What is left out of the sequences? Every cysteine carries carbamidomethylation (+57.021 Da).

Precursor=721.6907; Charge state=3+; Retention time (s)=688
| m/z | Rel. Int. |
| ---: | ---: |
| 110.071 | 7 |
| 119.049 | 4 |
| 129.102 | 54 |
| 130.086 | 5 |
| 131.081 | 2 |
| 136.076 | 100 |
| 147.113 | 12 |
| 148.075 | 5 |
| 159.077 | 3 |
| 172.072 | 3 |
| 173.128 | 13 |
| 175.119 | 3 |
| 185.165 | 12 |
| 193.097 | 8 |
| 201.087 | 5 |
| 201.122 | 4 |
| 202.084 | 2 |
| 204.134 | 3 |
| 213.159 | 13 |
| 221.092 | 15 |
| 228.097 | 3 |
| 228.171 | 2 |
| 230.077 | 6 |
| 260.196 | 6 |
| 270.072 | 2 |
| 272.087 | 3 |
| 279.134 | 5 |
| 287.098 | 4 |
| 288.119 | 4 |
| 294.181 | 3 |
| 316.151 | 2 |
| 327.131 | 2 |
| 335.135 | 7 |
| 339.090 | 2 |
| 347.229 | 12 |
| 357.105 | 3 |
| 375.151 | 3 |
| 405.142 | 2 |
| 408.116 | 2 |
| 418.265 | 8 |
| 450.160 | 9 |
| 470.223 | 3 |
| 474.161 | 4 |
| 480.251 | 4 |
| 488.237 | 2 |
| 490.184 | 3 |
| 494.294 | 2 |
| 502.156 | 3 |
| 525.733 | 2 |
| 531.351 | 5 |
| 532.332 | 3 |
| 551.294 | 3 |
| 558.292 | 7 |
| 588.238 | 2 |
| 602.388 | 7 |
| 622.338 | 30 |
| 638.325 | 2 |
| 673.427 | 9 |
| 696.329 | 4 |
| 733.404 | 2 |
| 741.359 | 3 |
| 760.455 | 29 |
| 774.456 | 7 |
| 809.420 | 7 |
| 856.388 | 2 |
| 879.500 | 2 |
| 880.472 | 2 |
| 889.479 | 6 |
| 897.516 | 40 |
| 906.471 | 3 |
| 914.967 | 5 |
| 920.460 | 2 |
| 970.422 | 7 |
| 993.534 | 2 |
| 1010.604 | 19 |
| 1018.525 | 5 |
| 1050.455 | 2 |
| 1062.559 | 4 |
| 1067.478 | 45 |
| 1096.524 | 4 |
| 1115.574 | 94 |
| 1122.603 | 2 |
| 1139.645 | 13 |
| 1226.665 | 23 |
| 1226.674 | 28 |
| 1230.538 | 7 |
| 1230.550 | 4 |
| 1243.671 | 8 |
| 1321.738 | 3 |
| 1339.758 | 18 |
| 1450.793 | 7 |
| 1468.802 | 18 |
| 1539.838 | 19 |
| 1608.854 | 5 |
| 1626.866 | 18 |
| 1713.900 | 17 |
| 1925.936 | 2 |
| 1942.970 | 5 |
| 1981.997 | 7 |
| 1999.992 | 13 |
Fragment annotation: H immonium at 110.071 | y1-H2O at 129.102 | y1-NH3 at 130.086 | SA-CO internal at 131.081 | Y immonium at 136.076 | y1 at 147.113 | SA internal at 159.077 | GN internal at 172.072 | a2 at 193.097 | AE internal at 201.087 | y4-NH3²⁺ at 201.122 | ND-CO internal at 202.084 | b2 at 221.092 | ND internal at 230.077 | y2 at 260.196 | GND internal at 287.098 | SAE internal at 288.119 | b3 at 335.135 | y3 at 347.229 | SSAE internal at 375.151 | y4 at 418.265 | b4 at 450.160 | y5 at 531.351 | y6 at 602.388 | y7 at 673.427 | y8 at 760.455 | y9-H2O at 879.500 | y9 at 897.516 | y18²⁺ at 914.967 | y10 at 1010.604 | y11 at 1139.645 | y12 at 1226.674 | y13-H2O at 1321.738 | y13 at 1339.758 | y14-H2O at 1450.793 | y14 at 1468.802 | y15 at 1539.838 | y16-H2O at 1608.854 | y16 at 1626.866 | y17 at 1713.900 | y19-NH3 at 1925.936 | y19 at 1942.970 | y20-H2O at 1981.997 | y20 at 1999.992
Ranking: {"YGNDSSAELSELHSAALASLK": 0.99}
PTMs: none
Formula: C92H147N25O35
Calculated mass: 2162.0491 Da
Mass error: +0.5 ppm
Intensity explained: 59%
Bonds covered: 20 of 20

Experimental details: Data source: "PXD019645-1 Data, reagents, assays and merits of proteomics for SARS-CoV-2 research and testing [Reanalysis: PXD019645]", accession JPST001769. Peptides were produced with trypsin as the protease. Acquired on Orbitrap Fusion Lumos.